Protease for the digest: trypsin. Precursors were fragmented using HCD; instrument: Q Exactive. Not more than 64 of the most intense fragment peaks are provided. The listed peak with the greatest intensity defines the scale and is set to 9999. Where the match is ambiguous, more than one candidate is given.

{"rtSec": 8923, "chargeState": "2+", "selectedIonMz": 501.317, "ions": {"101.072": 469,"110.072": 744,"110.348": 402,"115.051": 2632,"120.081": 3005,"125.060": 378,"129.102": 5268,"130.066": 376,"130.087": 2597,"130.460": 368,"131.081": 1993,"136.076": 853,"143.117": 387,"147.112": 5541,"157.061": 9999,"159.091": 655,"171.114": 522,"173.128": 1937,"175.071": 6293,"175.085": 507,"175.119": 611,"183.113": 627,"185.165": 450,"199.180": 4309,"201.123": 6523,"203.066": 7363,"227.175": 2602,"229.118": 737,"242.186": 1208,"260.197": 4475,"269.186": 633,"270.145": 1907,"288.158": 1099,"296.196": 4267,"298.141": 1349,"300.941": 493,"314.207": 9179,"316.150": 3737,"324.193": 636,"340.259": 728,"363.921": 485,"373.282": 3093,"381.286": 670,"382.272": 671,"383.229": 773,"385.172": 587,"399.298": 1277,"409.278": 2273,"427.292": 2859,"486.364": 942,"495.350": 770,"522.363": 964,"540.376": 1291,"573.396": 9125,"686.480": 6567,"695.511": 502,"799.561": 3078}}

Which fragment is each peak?
- y1-H2O+, 129.102
- y1-NH3+, 130.087
- y1+, 147.112
- LS-CO internal, 173.128
- a2+, 175.071
- LS-H2O internal, 183.113
- IL-CO internal, 199.180
- LS internal, 201.123
- b2+, 203.066
- IL internal, 227.175
- DI internal, 229.118
- y2-H2O+, 242.186
- y2+, 260.197
- a3+, 288.158
- ILS-H2O internal, 296.196
- b3-H2O+, 298.141
- ILS internal, 314.207
- b3+, 316.150
- LLI internal, 340.259
- y3+, 373.282
- ILSL internal, 427.292
- y4+, 486.364
- y5+, 573.396
- y6+, 686.480
- y7+, 799.561

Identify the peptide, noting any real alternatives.
SDILSLLIK - 99%